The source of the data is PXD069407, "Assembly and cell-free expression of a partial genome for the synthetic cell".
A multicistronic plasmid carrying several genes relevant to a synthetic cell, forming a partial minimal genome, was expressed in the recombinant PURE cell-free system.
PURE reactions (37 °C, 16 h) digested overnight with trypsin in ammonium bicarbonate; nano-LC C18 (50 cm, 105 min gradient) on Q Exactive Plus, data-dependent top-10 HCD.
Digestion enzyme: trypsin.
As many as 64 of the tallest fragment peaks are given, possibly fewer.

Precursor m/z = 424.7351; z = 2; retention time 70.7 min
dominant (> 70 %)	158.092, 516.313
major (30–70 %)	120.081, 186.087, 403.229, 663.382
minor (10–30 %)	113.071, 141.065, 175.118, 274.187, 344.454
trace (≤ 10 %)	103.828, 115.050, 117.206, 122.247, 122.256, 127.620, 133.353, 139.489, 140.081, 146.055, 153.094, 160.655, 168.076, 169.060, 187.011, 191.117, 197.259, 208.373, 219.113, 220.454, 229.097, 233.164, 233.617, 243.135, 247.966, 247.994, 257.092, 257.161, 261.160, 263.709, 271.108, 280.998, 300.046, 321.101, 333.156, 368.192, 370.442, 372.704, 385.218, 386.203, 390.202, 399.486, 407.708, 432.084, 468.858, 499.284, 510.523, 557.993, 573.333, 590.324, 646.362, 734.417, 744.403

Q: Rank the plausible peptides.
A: NAFLEVR [high, 99%]

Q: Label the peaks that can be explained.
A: 120.081 (imm. F) | 158.092 (a2) | 168.076 (b2-H2O) | 169.060 (b2-NH3) | 175.118 (y1) | 186.087 (b2) | 191.117 (int(AF-CO)) | 219.113 (int(AF)) | 233.164 (int(FL-CO)) | 243.135 (int(LE)) | 257.161 (y2-NH3) | 261.160 (int(FL)) | 274.187 (y2) | 333.156 (b3) | 385.218 (y3-H2O) | 386.203 (y3-NH3) | 390.202 (int(FLE)) | 403.229 (y3) | 499.284 (y4-NH3) | 516.313 (y4) | 663.382 (y5) | 734.417 (y6)

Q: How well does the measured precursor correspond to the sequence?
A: Theoretical m/z = 424.7349, thus error = +0.5 ppm.

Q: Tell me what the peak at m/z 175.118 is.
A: Peak m/z 175.118 -> y1: the last residue (R), charge 1+.

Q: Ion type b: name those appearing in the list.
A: b2 and b3.

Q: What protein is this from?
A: Peptide chain release factor 1 (prfA, P0A7I2, Escherichia coli), residues 110 to 116.